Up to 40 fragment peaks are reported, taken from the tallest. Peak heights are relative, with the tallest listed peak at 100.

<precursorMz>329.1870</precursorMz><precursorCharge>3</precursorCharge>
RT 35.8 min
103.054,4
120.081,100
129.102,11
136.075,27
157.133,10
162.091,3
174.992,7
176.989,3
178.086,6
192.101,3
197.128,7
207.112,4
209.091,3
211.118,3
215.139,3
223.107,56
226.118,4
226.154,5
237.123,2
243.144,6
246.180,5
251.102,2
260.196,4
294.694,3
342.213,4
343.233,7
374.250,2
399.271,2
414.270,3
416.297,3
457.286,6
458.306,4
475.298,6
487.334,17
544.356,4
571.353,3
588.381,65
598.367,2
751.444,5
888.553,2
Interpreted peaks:
  260.196 y2 +KL
  416.297 y3 +R
  487.334 y4 +A
  588.381 y5 +T
  294.694 y5(2+)
  751.444 y6 +Y
  399.271 y3-NH3
  571.353 y5-NH3
  207.112 a2
  223.107 int(SY-CO)
  251.102 int(SY)
  457.286 int(TARK)
  120.081 Imm-F
  136.075 Imm-Y
Candidate sequences: {"FSYTARKL": "99%"}
Modifications: none
Precursor mass error: -0.1 ppm
Matched intensity: 71%
Bond coverage: 5 of 7
Measured neutral mass: 984.539 Da
Order taken from the database: F1-S2, K7-L8

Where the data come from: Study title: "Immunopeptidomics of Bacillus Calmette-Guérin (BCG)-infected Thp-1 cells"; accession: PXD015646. The experiment did not involve protease digestion of the sample. These spectra were measured on Orbitrap Fusion Lumos.